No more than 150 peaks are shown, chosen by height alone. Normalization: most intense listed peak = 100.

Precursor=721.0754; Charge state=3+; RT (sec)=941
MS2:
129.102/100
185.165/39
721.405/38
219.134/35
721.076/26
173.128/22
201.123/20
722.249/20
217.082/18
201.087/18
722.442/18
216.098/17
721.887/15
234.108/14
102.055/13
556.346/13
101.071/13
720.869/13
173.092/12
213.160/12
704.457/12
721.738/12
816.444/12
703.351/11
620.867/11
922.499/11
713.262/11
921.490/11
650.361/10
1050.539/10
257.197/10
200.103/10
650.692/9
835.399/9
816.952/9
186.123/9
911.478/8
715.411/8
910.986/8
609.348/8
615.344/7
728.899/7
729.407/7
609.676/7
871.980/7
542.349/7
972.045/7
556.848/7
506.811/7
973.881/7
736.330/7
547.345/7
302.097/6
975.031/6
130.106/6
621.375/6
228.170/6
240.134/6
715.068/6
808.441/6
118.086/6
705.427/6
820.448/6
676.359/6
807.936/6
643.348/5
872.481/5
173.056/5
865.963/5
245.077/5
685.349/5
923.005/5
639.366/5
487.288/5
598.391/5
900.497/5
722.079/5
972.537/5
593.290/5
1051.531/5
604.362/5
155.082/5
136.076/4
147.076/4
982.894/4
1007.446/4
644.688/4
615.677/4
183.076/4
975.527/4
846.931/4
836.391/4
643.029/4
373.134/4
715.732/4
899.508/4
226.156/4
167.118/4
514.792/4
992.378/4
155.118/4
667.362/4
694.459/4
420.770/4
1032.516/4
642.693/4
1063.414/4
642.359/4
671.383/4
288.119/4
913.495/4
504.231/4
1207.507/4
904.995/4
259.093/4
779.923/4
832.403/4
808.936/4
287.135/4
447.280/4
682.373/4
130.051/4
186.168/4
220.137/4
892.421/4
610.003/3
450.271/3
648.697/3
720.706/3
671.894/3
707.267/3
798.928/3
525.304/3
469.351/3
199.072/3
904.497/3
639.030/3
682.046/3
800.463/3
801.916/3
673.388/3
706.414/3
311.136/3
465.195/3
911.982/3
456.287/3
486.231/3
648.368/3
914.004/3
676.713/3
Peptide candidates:
1) LVKKEGGKATVETDTGKTVTV (prob. 99%)
Share of listed intensity explained: 38% | Backbone bonds with an ion: 17 of 20 | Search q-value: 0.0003
Annotated peaks:
ion	m/z
y1	118.086
y2	219.134
y5	547.345
y6	604.362
y8	820.448
y9	921.490
y10	1050.539
y17++	846.931
y18++	910.986
y19++	975.031
y19+++	650.361
b2	213.160
b4	469.351
b5	598.391
b8++	420.770
b9++	456.287
b10++	506.811
b11++	556.346
b12++	620.867
b13++	671.383
b14++	728.899
b16++	807.936
b17++	871.980
b18++	922.499
b19++	972.045
y2-H2O	201.123
y10-H2O	1032.516
b9-H2O++	447.280
b16-H2O++	798.928
b18-H2O++	913.495
a2	185.165
precursor-H2O+++	715.068
precursor-NH3+++	715.411
precursor+++	721.076
imm. E	102.055
a2 isotope	186.168
y2 isotope	220.137
b11++ isotope	556.848
b12++ isotope	621.375
y19+++ isotope	650.692
precursor+++ isotope	721.405
precursor+++ 2nd isotope	721.738
b14++ isotope	729.407
b16++ isotope	808.441
b16++ 2nd isotope	808.936
b17++ isotope	872.481
b18-H2O++ isotope	914.004
b18++ isotope	923.005
y19++ isotope	975.527

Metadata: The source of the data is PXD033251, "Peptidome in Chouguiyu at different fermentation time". This one is from Siniperca chuatsi. A protease was not used on the sample before the peptides were measured. Instrument: Q Exactive HF, HCD.